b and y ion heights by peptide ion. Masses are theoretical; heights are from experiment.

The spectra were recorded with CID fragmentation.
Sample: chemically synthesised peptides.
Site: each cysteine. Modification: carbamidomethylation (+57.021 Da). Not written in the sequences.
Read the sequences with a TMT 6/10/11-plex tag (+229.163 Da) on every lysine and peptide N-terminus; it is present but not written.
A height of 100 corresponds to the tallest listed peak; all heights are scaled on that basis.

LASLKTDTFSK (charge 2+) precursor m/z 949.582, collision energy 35
<pre>
    343.254  13 b1
    376.276  10 y1
    414.291  14 b2
    463.308  15 y2
    464.253  1 y6²⁺
    501.323  12 b3
    594.374  22 b7²⁺
    610.376  9 y3
    614.407  8 b4
    642.882  7 y7²⁺
    644.897  3 b8²⁺
    699.424  10 y8²⁺
    711.424  100 y4
    718.432  2 b9²⁺
    742.940  16 y9²⁺
    761.948  6 b10²⁺
    778.458  29 y10²⁺
    826.451  16 y5
    927.498  61 y6
    971.665  17 b5
    1072.713  8 b6
    1187.740  98 b7
    1284.756  21 y7
    1288.788  6 b8
    1397.840  7 y8
    1435.856  8 b9
    1484.872  16 y9
    1522.888  7 b10
    1555.910  15 y10
</pre>

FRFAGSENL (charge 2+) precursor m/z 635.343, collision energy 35
<pre>
    246.145  1 y2
    376.226  2 b4²⁺
    377.239  2 b1
    404.737  3 b5²⁺
    448.253  3 b6²⁺
    512.774  43 b7²⁺
    519.241  1 y5
    533.340  3 b2
    569.796  100 b8²⁺
    590.278  1 y6
    737.346  1 y7
    751.445  2 b4
    808.467  1 b5
    893.448  3 y8
    895.499  2 b6
    1024.541  5 b7
    1138.584  1 b8
</pre>

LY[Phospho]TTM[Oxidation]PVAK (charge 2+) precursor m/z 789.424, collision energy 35
<pre>
    343.254  11 b1
    376.276  90 y1
    446.262  2 y6²⁺
    447.313  38 y2
    546.381  3 y3
    586.284  14 b2
    643.434  100 y4
    687.332  12 b3
    891.517  9 y6
    935.415  31 b5
    992.565  8 y7
    1131.536  21 b7
    1202.573  62 b8
    1235.594  8 y8
</pre>